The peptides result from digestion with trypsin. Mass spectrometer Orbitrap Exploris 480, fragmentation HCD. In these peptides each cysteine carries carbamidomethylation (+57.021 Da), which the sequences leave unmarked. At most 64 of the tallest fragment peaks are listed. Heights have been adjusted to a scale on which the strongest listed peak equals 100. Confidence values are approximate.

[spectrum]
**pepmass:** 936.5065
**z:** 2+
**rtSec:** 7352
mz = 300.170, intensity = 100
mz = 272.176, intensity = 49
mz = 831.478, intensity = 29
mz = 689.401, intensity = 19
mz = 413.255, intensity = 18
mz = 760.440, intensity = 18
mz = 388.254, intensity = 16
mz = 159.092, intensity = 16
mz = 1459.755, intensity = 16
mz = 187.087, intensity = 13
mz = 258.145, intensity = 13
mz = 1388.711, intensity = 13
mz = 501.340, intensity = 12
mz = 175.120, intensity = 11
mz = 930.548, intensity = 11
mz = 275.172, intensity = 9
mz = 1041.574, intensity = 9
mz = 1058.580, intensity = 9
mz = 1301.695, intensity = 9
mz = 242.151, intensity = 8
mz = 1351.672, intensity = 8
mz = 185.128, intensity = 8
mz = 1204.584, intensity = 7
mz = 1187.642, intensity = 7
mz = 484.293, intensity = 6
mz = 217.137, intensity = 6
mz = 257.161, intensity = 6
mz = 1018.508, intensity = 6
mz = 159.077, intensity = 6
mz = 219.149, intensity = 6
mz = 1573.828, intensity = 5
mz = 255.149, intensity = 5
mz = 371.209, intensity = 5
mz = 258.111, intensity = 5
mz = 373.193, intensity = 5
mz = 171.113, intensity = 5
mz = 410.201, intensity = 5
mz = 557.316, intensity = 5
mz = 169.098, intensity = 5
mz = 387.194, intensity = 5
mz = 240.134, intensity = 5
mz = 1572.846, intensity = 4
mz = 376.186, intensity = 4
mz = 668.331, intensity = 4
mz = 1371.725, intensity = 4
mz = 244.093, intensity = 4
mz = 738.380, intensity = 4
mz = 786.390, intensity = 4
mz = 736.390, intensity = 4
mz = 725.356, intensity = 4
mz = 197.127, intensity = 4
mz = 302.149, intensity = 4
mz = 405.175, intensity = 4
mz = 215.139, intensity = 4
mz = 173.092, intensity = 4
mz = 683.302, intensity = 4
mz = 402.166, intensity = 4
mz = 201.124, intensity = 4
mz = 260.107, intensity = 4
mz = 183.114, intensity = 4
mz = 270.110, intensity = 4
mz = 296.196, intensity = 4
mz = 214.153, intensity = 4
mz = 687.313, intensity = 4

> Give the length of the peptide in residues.
The peptide is 17 residues long.

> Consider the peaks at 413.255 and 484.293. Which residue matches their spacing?
The residue mass of alanine (A) is 71.037, which matches the gap of 71.038.

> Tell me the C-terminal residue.
Lysine, symbol K.

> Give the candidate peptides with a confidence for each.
{"LWLASNEQVAAGMLLQK": "99%"}

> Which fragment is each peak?
275.172 y2; 388.254 y3; 501.340 y4; 689.401 y6; 760.440 y7; 831.478 y8; 930.548 y9; 1187.642 y11; 1301.695 y12; 1388.711 y13; 1459.755 y14; 1572.846 y15; 300.170 b2; 413.255 b3; 484.293 b4; 257.161 y2-H2O; 258.145 y2-NH3; 1041.574 y10-NH3; 272.176 a2; 159.077 int. AS; 171.113 int. VA; 185.128 int. LA; 214.153 int. LQ-CO; 242.151 int. LQ; 244.093 int. NE; 258.111 int. EQ; 260.107 int. AGM; 371.209 int. WLA; 373.193 int. AGML; 159.092 immonium W